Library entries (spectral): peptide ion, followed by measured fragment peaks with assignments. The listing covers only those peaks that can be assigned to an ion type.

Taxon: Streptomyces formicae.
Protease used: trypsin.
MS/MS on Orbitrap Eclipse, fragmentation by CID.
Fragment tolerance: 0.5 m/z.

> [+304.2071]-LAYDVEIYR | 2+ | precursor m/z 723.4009
390.3 7 a1
418.3 27 b1
451.3 22 y3
489.3 11 b2
652.4 4 b3
679.4 100 y5
680.4 12 y5 isotope
714.4 12 p-H2O^2+
767.4 75 b4
794.4 5 y6
866.3 5 b5
957.4 12 y7
958.4 3 y7 isotope
995.5 45 b6
1028.5 46 y8
1029.5 8 y8 isotope
1108.6 25 b7
1109.6 3 b7 isotope
1271.6 13 b8
1272.6 6 b8 isotope
Estimated confidence: very strong, 99%

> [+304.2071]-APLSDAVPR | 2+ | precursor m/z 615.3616
272.2 5 y2
348.2 7 a1
376.2 42 b1
442.3 100 y4
443.2 4 y4 isotope
557.3 5 y5
586.4 3 b3
606.4 18 p-H2O^2+
788.5 89 b5
789.3 7 b5 isotope
854.5 56 y8
855.5 7 y8 isotope
859.5 8 b6
958.5 24 b7
1055.7 2 b8
Estimated confidence: very strong, 98%